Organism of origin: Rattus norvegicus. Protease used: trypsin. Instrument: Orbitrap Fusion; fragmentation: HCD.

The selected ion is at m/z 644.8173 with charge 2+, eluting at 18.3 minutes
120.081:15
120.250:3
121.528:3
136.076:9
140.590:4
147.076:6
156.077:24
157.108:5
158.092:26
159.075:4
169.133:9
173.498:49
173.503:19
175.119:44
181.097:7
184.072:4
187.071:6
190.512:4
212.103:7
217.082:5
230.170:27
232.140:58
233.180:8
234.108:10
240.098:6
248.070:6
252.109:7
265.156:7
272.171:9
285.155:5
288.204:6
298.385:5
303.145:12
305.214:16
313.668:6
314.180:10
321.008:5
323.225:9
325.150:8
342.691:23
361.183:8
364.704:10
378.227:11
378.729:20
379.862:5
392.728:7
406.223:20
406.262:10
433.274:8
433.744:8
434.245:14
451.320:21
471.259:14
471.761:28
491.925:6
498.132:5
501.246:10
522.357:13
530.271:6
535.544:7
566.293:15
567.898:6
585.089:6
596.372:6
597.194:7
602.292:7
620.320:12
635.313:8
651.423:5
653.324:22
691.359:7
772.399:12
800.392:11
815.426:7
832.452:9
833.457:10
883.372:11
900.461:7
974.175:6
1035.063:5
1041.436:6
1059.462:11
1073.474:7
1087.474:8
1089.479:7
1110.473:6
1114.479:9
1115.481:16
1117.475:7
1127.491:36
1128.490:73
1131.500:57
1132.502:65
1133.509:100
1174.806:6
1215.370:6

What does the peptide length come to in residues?
It has 8 residues.

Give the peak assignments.
232.140 -> y2; 175.119 -> y1; 158.092 -> y1-NH3; 653.324 -> b3; 305.214 -> tag ion; 120.081 -> F immonium; 566.293 -> b2; 772.399 -> a4; 883.372 -> y7; 800.392 -> b4; 406.262 -> b1; 635.313 -> b3-H2O; 361.183 -> y3; 157.108 -> y1-H2O

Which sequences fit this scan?
[+304.2071]-TC[+57.0215]SFQEGR (very high)

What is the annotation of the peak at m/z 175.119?
At m/z 175.119 the ion is y1, which denotes the last residue (R), charge 1+.